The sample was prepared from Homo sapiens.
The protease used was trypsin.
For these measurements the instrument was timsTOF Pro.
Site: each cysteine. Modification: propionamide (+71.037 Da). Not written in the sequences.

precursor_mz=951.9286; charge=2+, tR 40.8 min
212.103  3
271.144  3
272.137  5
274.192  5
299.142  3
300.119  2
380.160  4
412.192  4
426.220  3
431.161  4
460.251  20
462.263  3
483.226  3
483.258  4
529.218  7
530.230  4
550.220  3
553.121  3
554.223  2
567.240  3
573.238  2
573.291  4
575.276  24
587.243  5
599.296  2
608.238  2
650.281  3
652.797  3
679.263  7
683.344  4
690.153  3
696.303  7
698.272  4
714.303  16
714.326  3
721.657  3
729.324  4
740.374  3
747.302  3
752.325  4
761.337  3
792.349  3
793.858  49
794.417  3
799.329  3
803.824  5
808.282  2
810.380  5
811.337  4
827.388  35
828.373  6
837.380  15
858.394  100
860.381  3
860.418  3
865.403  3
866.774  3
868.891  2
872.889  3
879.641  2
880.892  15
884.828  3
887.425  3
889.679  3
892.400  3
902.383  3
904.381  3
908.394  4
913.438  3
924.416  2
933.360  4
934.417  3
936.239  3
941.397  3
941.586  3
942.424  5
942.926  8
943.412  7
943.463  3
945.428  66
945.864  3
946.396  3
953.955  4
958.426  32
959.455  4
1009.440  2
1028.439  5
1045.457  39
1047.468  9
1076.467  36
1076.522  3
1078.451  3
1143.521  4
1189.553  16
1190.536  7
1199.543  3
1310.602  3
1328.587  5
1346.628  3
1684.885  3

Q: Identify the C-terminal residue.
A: The residue is arginine (R).

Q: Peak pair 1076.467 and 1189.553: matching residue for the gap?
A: Gap of 113.086 observed, consistent with residue mass 113.084 for leucine or isoleucine (L/I).

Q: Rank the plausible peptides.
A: AASSPDGQLMSPGEN(deam)GEVR
Match confidence: 99%
Alternative assignments: none

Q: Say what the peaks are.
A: 212.103 [b3-H2O], 274.192 [y2], 300.119 [int SPD], 460.251 [y4], 529.218 [b6], 530.230 [y10-NH3²⁺], 575.276 [y5], 696.303 [b8-H2O], 714.303 [b8], 761.337 [y7], 793.858 [y15²⁺], 827.388 [b9], 828.373 [y16-H2O²⁺], 837.380 [y16²⁺], 858.394 [y8], 880.892 [y17²⁺], 941.397 [b10-NH3], 942.926 [prec-H2O²⁺], 943.412 [prec-NH3²⁺], 945.428 [y9], 958.426 [b10], 1028.439 [b11-NH3], 1045.457 [b11], 1076.467 [y10], 1189.553 [y11], 1199.543 [b13], 1328.587 [b14]

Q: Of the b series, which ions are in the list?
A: b6, b8, b9, b10, b11, b13 and b14.